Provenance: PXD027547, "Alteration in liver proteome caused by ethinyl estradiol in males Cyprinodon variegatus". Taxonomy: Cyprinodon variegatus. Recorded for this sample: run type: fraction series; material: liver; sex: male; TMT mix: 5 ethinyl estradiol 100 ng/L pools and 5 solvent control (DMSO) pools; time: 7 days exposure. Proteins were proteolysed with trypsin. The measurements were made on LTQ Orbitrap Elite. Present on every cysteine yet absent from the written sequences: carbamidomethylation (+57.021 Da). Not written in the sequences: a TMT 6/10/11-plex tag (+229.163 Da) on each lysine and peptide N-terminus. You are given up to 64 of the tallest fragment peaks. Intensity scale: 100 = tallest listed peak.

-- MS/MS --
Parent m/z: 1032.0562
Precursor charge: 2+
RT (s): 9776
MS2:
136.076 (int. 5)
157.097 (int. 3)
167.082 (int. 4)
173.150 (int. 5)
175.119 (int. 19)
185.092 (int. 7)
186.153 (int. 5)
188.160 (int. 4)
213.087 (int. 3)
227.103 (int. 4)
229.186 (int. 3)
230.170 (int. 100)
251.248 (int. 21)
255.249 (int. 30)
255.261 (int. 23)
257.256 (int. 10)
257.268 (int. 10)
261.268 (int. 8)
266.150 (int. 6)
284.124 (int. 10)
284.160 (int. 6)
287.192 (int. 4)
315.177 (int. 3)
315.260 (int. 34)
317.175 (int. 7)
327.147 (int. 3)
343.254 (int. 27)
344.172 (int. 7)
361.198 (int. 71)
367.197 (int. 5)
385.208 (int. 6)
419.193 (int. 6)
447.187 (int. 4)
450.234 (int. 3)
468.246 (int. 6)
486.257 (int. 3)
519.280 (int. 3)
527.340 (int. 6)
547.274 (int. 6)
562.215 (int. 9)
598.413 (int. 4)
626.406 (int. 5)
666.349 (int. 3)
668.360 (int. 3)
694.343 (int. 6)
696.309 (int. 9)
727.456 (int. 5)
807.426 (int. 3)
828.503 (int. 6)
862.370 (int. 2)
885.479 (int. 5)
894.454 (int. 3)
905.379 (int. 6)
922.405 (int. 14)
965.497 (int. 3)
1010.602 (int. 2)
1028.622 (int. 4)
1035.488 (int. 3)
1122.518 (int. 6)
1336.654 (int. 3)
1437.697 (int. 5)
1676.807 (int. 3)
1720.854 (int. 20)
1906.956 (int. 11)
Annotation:
  175.119 y1 +R
  361.198 y2 +W
  696.309 y5 +GYD
  922.405 y7 +PE
  1035.488 y8 +I
  1122.518 y9 +S
  1336.654 y11 +TI
  1437.697 y12 +T
  1720.854 y15 +PSV
  343.254 b1 +L
  527.340 b3 +PS
  626.406 b4 +V
  727.456 b5 +T
  828.503 b6 +T
  1028.622 b8 +IS
  344.172 y2-17
  905.379 y7-17
  1010.602 b8-18
  315.260 a1
  598.413 a4
  157.097 int. PS-28
  167.082 int. PS-18
  185.092 int. PS
  227.103 int. PE
  266.150 int. PSV-18
  284.124 int. PEG
  284.160 int. PSV
  385.208 int. PSVT
  447.187 int. PEGY
  486.257 int. PSVTT
  562.215 int. PEGYD
  136.076 imm. Y
  230.170 cleaved tag
Potential peptides:
* LPSVTTISIPEGYDWR [0.99]
Modified residues: only the fixed ones
Formula: C92[13C]4H148N21[15N]O28
Monoisotopic mass: 2062.0938 Da
Explained intensity: 67%
From protein: Alanine--glyoxylate aminotransferase (A0A3Q2FHK7)
Location: 355-370
Protein's organism: Cyprinodon variegatus
Stretches of unproven order: P2-S3, P10-E11, G12-D14
Probable second peptide in the scan: GMEFLSAPDAYYVTLR (2+), giving b3 547.274, b4 694.343, b5 807.426, y7 885.479, b6 894.454, b7 965.497